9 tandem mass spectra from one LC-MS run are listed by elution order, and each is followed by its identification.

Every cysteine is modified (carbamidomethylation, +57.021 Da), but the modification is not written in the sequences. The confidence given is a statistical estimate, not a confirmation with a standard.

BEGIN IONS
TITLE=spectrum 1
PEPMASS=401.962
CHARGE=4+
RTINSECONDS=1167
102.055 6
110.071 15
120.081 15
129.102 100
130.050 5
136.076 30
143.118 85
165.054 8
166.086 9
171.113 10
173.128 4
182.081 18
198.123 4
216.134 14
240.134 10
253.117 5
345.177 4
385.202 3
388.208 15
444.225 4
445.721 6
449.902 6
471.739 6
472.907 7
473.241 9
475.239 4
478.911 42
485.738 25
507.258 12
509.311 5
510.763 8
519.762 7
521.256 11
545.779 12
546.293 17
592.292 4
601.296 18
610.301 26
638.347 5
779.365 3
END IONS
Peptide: GLSKESIDHEKKAY
Conf.: 99%
Cleavages seen: 10 of 13; Order not fixed by the main ion series: G1-L2, S6-I7
Interpreted peaks: y1 (182.081), y2 (253.117), y4 (509.311), y5 (638.347), y6^2+ (388.208), y7^2+ (445.721), y9^2+ (545.779), y10^2+ (610.301), y11^3+ (449.902), y12^3+ (478.911), b2 (171.113), y10-H2O^2+ (601.296), b3-H2O (240.134), b9-H2O^2+ (475.239), a2 (143.118), SK-H2O internal (198.123), SK internal (216.134), SKE internal (345.177), imm E (102.055), imm H (110.071), imm Y (136.076)

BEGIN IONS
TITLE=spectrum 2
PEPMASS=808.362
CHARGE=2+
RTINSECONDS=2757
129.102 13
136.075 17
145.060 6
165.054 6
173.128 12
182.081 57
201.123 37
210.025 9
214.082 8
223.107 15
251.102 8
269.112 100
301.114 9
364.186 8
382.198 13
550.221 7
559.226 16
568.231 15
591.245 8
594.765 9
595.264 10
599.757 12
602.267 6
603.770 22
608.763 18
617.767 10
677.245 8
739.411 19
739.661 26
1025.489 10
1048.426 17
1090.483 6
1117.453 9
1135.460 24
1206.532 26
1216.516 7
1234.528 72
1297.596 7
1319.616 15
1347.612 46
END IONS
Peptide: GSSSGSQGREDSVLSY
Conf.: 99%
Cleavages seen: 8 of 15; Order not fixed by the main ion series: G1-S2, G5-Q7, G8-D11
Interpreted peaks: y1 (182.081), y2 (269.112), y3 (382.198), y9 (1025.489), y12 (1297.596), b2 (145.060), b11 (1048.426), b12 (1135.460), b12^2+ (568.231), b13 (1234.528), b13^2+ (617.767), b14 (1347.612), y2-H2O (251.102), y3-H2O (364.186), b3-H2O (214.082), b4-H2O (301.114), b12-H2O (1117.453), b12-H2O^2+ (559.226), b13-H2O (1216.516), b13-H2O^2+ (608.763), a13 (1206.532), a14 (1319.616), LS-CO internal (173.128), LS internal (201.123), imm Y (136.075)

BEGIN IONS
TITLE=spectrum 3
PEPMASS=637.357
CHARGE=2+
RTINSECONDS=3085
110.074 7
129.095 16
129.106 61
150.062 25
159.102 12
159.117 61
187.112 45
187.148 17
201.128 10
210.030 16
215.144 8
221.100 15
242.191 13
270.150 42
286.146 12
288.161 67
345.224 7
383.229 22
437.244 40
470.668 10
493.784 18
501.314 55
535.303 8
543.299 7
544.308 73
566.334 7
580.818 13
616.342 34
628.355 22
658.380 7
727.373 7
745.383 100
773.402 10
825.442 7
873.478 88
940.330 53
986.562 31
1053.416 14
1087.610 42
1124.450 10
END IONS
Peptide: SVTLKEDGVRGL
Conf.: 99%
Cleavages seen: 8 of 11; Order not fixed by the main ion series: S1-V2, G8-V9, G11-L12
Interpreted peaks: y3 (345.224), y5 (501.314), y6 (616.342), y7 (745.383), y8 (873.478), y8^2+ (437.244), y9 (986.562), y9^2+ (493.784), y10 (1087.610), y10^2+ (544.308), b6 (658.380), b7 (773.402), b10^2+ (543.299), y7-H2O (727.373), y10-H2O^2+ (535.303), b4-H2O (383.229), prec-H2O^2+ (628.355)

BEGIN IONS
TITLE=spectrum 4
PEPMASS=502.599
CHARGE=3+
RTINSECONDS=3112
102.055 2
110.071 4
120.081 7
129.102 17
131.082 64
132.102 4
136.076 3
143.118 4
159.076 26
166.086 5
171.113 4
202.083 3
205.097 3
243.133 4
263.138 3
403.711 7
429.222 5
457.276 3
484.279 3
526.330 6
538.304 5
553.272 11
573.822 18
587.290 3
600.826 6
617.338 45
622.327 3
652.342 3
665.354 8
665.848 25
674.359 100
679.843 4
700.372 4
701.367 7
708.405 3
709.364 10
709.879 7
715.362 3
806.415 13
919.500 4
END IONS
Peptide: SANSARLPGVSRSGF
Conf.: 99%
Cleavages seen: 11 of 14; Order not fixed by the main ion series: S11-G14
Interpreted peaks: y1 (166.086), y5 (553.272), y6 (652.342), y7 (709.364), y8 (806.415), y8^2+ (403.711), y9 (919.500), y10^2+ (538.304), y11^2+ (573.822), y12^2+ (617.338), y13^2+ (674.359), y14^2+ (709.879), b2 (159.076), b6 (587.290), b7 (700.372), y2-H2O (205.097), y13-H2O^2+ (665.354), y13-NH3^2+ (665.848), y14-NH3^2+ (701.367), a2 (131.082), NS internal (202.083), NSAR internal (429.222), imm F (120.081)

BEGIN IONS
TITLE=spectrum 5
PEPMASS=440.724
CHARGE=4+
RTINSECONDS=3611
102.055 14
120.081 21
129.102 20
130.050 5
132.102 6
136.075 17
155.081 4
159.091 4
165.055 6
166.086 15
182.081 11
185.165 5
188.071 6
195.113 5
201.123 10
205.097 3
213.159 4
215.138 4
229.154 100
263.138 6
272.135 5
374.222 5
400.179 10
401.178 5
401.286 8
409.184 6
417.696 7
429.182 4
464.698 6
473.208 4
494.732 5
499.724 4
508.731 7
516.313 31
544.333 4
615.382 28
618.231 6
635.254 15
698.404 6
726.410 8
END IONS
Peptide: RDECGKAQAEVDRLL
Conf.: 99%
Cleavages seen: 9 of 14; Order not fixed by the main ion series: R1-D2, C4-G5, K6-A7, Q8-A9, R13-L14
Interpreted peaks: y1 (132.102), y3 (401.286), y4 (516.313), y5 (615.382), b2 (272.135), b3 (401.178), b5 (618.231), b7^2+ (409.184), b9^2+ (508.731), y6-H2O (726.410), b7-H2O^2+ (400.179), b8-NH3^2+ (464.698), b9-H2O^2+ (499.724), imm E (102.055)

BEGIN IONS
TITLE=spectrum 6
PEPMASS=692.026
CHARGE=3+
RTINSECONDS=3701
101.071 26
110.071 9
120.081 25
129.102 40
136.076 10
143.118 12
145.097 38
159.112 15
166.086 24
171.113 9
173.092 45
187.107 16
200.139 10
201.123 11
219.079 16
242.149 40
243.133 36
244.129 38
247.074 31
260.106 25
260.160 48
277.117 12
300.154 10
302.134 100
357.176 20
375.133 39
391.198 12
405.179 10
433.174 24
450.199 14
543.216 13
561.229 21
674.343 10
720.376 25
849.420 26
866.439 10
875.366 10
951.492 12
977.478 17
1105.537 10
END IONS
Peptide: TAAVEAKQVAQQEAQRAQF
Conf.: 90%
Cleavages seen: 8 of 18; Order not fixed by the main ion series: T1-A2, E5-A10, A14-Q18
Interpreted peaks: y1 (166.086), y6 (720.376), y7 (849.420), y8 (977.478), y9 (1105.537), y15^2+ (866.439), y17^2+ (951.492), b2 (173.092), b3 (244.129), y2-NH3 (277.117), a2 (145.097), AAV internal (242.149), AVE internal (300.154), imm Q (101.071), imm F (120.081)

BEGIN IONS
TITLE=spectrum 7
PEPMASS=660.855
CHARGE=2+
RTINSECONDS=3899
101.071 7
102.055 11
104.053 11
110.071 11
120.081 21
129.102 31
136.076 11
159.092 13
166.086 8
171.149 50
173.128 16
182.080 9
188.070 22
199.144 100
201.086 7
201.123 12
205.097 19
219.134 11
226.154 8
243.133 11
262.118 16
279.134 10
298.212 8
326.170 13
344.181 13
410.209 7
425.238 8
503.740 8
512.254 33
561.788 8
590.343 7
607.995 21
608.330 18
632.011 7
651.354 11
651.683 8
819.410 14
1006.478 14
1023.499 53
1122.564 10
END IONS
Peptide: VVVPKLNHNDW
Conf.: 90%
Cleavages seen: 3 of 10; Order not fixed by the main ion series: P4-D10
Interpreted peaks: y1 (205.097), y8 (1023.499), y8^2+ (512.254), y9 (1122.564), y9^2+ (561.788), b2 (199.144), b3 (298.212), y8-NH3 (1006.478), y8-NH3^2+ (503.740), a2 (171.149), PK internal (226.154), PKLNH internal (590.343), imm H (110.071), imm W (159.092)

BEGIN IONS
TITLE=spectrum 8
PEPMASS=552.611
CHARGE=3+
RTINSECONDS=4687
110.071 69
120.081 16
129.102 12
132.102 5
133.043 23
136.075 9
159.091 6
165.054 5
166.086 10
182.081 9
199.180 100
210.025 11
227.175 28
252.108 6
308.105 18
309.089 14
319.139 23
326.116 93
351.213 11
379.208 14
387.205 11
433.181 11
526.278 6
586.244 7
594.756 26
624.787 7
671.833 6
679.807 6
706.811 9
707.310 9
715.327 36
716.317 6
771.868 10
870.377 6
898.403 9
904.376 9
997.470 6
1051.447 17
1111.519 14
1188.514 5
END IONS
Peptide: IIAGLHFDQEVNHY
Conf.: 99%
Cleavages seen: 9 of 13; Order not fixed by the main ion series: G4-L5, D8-V11
Interpreted peaks: y1 (182.081), y2 (319.139), y3 (433.181), y7 (904.376), y8 (1051.447), y9 (1188.514), y9^2+ (594.756), y11^2+ (679.807), y12^2+ (715.327), y13^2+ (771.868), b2 (227.175), y9-NH3^2+ (586.244), y12-NH3^2+ (706.811), a2 (199.180), NH internal (252.108), AGLH internal (379.208), imm H (110.071), imm F (120.081), imm Y (136.075), y12-NH3^2+ isotope (707.310)

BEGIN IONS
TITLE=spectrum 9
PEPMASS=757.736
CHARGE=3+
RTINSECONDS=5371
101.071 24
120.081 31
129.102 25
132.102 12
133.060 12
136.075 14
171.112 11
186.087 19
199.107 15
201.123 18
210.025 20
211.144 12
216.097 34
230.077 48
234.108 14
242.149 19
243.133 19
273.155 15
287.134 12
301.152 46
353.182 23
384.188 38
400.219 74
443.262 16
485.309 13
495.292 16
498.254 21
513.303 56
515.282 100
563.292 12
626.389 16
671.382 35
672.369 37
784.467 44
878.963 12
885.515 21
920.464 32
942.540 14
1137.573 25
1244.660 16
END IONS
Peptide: RTVVNTITGSTNVGDQLPTGQL
Conf.: 90%
Cleavages seen: 8 of 21; Order not fixed by the main ion series: R1-T6, S10-N12, G14-L17, P18-Q21
Interpreted peaks: y1 (132.102), y5 (515.282), b6 (671.382), b7 (784.467), b8 (885.515), b8^2+ (443.262), b9 (942.540), b12 (1244.660), b13^2+ (672.369), b17^2+ (878.963), y2-H2O (242.149), y2-NH3 (243.133), y4-H2O (400.219), y5-NH3 (498.254), PT-CO internal (171.112), GQ internal (186.087), PT internal (199.107), TV internal (201.123), LP internal (211.144), NT internal (216.097), TGQ internal (287.134), PTGQ internal (384.188), imm Q (101.071)

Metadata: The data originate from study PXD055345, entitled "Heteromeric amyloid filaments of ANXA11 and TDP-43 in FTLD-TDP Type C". Sample from Homo sapiens. The protein sample was treated with chymotrypsin for digestion. Mass spectrometer: Q Exactive Plus. Fragmentation method: HCD.